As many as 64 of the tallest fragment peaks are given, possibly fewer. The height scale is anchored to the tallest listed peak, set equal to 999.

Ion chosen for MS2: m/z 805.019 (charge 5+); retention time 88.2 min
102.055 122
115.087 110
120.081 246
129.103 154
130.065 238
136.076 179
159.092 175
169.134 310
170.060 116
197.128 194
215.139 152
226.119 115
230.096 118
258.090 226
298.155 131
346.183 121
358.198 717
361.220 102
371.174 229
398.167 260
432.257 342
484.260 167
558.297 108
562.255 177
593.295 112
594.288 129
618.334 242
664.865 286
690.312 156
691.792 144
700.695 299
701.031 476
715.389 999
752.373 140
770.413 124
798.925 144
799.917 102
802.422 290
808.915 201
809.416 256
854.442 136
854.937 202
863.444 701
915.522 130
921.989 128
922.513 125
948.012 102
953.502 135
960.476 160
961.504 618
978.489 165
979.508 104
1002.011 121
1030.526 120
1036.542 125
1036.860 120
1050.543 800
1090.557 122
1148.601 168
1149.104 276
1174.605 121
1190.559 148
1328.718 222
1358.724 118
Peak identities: 361.220 = y3+, 432.257 = y4+, 618.334 = y5+, 715.389 = y6+, 358.198 = y6++, 802.422 = y7+, 1030.526 = y9+, 1190.559 = y10+, 752.373 = y13++, 808.915 = y14++, 1002.011 = y17++, 1050.543 = y18++, 700.695 = y18+++, 1148.601 = y20++, 1328.718 = b11+, 664.865 = b11++, 770.413 = b13++, 798.925 = b14++, 863.444 = b15++, 961.504 = b17++, 799.917 = y14-H2O++, 298.155 = b2-NH3+, 854.442 = b15-H2O++, 854.937 = b15-NH3++, 169.134 = internal-PV-CO, 197.128 = internal-PV, 215.139 = internal-LT, 230.096 = internal-PC[Carbamidomethyl]-CO, 258.090 = internal-PC[Carbamidomethyl], 371.174 = internal-PC[Carbamidomethyl]L, 398.167 = internal-PNGE, 484.260 = internal-PC[Carbamidomethyl]LL, 594.288 = internal-PNGEPV, 102.055 = Imm-E, 159.092 = Imm-W, 701.031 = y18+++ M+1, 809.416 = y14++ M+1, 1149.104 = y20++ M+1
Interpretation: WKQDLDSKLTLPNGEPVPC[Carbamidomethyl]LLLANKC[Carbamidomethyl]DLSPWAVSR - 99%
Mods: carbamidomethylation on C19 and carbamidomethylation on C26 | Intensity explained: 74% | Source protein: Ras-related protein Rab-7L1 (RAB29, O14966) | Location: 102-136 | Organism: Homo sapiens | Residues the ladder does not order: W1-L11, P12-N13, P16-V17, C19-L21, A23-K25, D27-L28, V33-R35

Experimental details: The material is from Homo sapiens. Experimental condition: extract: whole proteome; method: triplex SILAC (light/medium/heavy), basic reversed-phase fractionation, Q Exactive; silac mix: light lenalidomide 1 uM, medium lenalidomide 10 uM, heavy DMSO; fraction: 04. Enzyme used for proteolysis: trypsin. Fragmented by HCD.